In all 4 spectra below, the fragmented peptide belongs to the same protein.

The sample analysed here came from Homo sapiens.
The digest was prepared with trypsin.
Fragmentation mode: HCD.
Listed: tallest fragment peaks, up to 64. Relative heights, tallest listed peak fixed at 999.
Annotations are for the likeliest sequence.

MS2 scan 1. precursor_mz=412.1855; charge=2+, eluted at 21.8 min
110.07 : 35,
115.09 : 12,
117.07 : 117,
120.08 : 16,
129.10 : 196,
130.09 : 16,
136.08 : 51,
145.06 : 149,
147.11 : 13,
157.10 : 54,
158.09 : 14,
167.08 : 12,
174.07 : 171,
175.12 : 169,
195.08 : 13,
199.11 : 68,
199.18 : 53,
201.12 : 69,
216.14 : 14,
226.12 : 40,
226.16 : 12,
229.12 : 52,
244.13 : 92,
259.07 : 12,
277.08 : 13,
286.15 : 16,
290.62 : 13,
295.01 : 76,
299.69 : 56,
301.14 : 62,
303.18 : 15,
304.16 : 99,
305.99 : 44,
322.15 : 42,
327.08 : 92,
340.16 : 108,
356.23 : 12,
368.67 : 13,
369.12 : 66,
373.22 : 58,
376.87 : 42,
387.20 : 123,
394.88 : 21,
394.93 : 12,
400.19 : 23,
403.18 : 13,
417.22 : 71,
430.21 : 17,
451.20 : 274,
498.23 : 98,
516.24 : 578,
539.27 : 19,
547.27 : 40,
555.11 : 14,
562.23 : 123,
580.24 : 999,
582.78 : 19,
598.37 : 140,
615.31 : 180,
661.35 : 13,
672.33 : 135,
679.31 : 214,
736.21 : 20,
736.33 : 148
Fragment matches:
  175.12 y1
  304.16 y2
  451.20 y3
  580.24 y4
  290.62 y4^2+
  679.31 y5
  340.16 y5^2+
  736.33 y6
  368.67 y6^2+
  145.06 b2
  244.13 b3
  158.09 y1-17
  286.15 y2-18
  387.20 y3-64
  516.24 y4-64
  562.23 y4-18
  615.31 y5-64
  672.33 y6-64
  226.12 b3-18
  117.07 a2
  216.14 a3
  403.18 p-18^2+
  129.10 internal-GV-28
  157.10 internal-GV
  201.12 internal-VE-28
  229.12 internal-VE
  259.07 internal-EM(+15.99)-18
  277.08 internal-EM(+15.99)
Assignment: SGVEM(+15.99)ER 0.99

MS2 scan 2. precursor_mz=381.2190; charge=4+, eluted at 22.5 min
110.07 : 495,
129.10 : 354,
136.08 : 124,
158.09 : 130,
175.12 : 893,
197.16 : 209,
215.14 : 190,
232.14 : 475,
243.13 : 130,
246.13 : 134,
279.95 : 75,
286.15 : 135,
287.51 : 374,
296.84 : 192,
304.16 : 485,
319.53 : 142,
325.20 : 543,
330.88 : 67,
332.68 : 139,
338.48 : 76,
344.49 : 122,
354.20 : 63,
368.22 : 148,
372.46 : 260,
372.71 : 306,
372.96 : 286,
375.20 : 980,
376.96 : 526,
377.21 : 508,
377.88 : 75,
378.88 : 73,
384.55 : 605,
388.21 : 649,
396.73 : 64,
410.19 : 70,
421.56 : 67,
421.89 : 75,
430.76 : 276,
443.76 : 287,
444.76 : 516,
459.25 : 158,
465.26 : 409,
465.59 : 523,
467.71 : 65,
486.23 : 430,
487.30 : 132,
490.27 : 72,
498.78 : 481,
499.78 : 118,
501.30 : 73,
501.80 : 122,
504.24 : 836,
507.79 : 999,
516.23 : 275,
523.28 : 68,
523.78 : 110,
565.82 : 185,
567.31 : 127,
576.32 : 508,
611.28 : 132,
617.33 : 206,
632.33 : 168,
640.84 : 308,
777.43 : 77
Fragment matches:
  175.12 y1
  304.16 y2
  375.20 y3
  504.24 y4
  617.33 y5
  443.76 y7^2+
  507.79 y8^2+
  576.32 y9^2+
  384.55 y9^3+
  640.84 y10^2+
  465.26 y11^3+
  396.73 b6^2+
  158.09 y1-17
  286.15 y2-18
  486.23 y4-18
  498.78 y8-18^2+
  567.31 y9-18^2+
  632.33 y10-17^2+
  354.20 b3-17
  246.13 b4-17^2+
  388.21 b6-17^2+
  444.76 b7-17^2+
  501.30 b8-17^2+
  565.82 b9-17^2+
  376.96 p-17^4+
  215.14 internal-LE-28
  243.13 internal-LE
  110.07 imm(H)
  377.21 p-17^4+ M+1
  465.59 y11^3+ M+1
Assignment: KLEHQRLIEAER 0.99

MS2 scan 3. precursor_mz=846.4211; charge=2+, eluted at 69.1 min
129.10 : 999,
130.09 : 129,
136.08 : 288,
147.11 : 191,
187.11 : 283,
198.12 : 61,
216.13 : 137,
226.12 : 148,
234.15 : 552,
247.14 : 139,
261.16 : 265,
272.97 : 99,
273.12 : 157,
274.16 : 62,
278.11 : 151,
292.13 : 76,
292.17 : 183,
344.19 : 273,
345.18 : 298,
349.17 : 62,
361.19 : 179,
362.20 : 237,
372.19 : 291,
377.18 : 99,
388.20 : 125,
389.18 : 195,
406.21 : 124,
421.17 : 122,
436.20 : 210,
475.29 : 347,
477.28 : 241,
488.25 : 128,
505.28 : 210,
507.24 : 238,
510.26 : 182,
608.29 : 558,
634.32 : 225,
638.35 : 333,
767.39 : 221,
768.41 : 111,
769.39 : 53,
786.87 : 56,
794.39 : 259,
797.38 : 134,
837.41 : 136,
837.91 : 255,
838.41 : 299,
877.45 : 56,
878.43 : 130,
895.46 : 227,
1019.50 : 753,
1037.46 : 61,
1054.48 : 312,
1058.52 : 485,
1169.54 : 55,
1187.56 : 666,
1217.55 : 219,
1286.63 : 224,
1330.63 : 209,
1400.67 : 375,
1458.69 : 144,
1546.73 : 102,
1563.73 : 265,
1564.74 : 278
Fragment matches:
  147.11 y1
  234.15 y2
  362.20 y3
  475.29 y4
  638.35 y5
  767.39 y6
  895.46 y7
  1058.52 y8
  1187.56 y9
  1286.63 y10
  1400.67 y11
  1563.73 y12
  292.17 b2
  406.21 b3
  505.28 b4
  634.32 b5
  797.38 b6
  1054.48 b8
  1217.55 b9
  1330.63 b10
  1458.69 b11
  129.10 y1-18
  130.09 y1-17
  216.13 y2-18
  344.19 y3-18
  345.18 y3-17
  877.45 y7-18
  878.43 y7-17
  1169.54 y9-18
  274.16 b2-18
  388.20 b3-18
  389.18 b3-17
  488.25 b4-17
  1037.46 b8-17
  477.28 a4
  769.39 a6
  837.41 p-18^2+
  837.91 p-17^2+
  278.11 internal-YN
  377.18 internal-YNV
  421.17 internal-EYQ
  136.08 imm(Y)
  838.41 p-17^2+ M+1
  1564.74 y12 M+1
Assignment: KYNVEYQEYLQSK 0.99

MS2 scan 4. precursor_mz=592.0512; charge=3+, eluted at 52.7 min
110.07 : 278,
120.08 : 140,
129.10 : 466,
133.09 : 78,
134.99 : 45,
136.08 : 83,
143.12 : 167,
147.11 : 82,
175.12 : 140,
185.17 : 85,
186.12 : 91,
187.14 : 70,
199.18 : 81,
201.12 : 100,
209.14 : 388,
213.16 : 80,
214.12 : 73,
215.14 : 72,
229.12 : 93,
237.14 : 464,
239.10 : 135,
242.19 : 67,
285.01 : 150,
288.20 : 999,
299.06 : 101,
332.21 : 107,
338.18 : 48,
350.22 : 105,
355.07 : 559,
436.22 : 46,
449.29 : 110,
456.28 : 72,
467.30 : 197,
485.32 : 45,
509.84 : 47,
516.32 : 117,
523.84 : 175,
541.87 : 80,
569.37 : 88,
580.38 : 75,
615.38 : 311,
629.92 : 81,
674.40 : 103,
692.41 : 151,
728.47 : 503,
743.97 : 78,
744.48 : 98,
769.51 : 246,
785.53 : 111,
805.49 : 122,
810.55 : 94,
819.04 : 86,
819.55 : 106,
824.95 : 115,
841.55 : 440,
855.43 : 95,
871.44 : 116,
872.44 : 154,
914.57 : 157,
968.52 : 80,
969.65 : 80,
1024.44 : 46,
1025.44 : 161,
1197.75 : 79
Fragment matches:
  175.12 y1
  288.20 y2
  516.32 y4
  615.38 y5
  728.47 y6
  841.55 y7
  969.65 y8
  541.87 y9^2+
  1197.75 y10
  769.51 y13^2+
  819.04 y14^2+
  237.14 b2
  350.22 b3
  449.29 b4
  692.41 b6
  805.49 b7
  467.30 b8^2+
  523.84 b9^2+
  580.38 b10^2+
  629.92 b11^2+
  743.97 b13^2+
  332.21 b3-18
  674.40 b6-18
  209.14 a2
  185.17 internal-VL-28
  201.12 internal-DI-28
  213.16 internal-VL
  229.12 internal-DI
  242.19 internal-IK
  456.28 internal-LVKD
  110.07 imm(H)
  744.48 b13^2+ M+1
  819.55 y14^2+ M+1
Assignment: HVLVKDIKIIVLDLR 0.99

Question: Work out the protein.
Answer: AMSH-like protease (STAMBPL1, Q96FJ0).

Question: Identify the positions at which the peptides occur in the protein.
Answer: SGVEMER (54-60), KYNVEYQEYLQSK (128-140), KLEHQRLIEAER (150-161), HVLVKDIKIIVLDLR (422-436).

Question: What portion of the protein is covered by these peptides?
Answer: 11% of the sequence (47 out of 436 residues).